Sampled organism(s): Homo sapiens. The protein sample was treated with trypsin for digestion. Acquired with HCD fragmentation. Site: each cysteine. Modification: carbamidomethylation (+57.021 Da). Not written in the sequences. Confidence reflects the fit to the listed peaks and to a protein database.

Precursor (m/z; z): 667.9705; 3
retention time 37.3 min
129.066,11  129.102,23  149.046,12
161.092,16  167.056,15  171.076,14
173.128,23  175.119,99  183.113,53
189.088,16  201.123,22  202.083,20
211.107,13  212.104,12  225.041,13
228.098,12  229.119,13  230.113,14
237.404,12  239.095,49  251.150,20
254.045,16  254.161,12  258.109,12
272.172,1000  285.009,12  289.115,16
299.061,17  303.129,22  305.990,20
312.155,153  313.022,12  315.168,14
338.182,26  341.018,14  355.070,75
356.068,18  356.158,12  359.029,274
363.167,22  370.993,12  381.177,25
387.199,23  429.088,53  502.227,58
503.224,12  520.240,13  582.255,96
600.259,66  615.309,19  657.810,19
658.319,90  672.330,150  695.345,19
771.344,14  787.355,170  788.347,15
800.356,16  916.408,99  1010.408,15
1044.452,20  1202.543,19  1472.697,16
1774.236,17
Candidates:
1. [Gln->pyro-Glu]-QVTSNSLSGTQEDGLDDPR, probability 0.99
Mods: cyclisation to pyroglutamate on the N-terminus
Elemental formula: C80H128N24O36
Monoisotopic mass: 2000.8923 Da
Intensity explained: 70%
Backbone bonds with an ion: 13 of 18
Source protein: Alpha-2-macroglobulin receptor-associated protein (LRPAP1, P30533)
Species: Homo sapiens
Fragment matches: 161.092 internal-TS-CO, 171.076 internal-TS-H2O, 173.128 internal-VT-CO, 175.119 y1, 183.113 a2, 189.088 internal-TS, 201.123 internal-VT, 202.083 internal-SN, 211.107 b2, 212.104 internal-TQ-H2O, 229.119 internal-LD, 230.113 internal-TQ, 254.161 y2-H2O, 258.109 internal-QE, 272.172 y2, 289.115 internal-SNS, 303.129 internal-TSN, 312.155 b3, 315.168 internal-NSL, 381.177 b4-H2O, 387.199 y3, 502.227 y4, 582.255 b6-H2O, 600.259 b6, 615.309 y5, 672.330 y6, 695.345 b7-H2O, 787.355 y7, 916.408 y8, 1044.452 y9, 1202.543 y11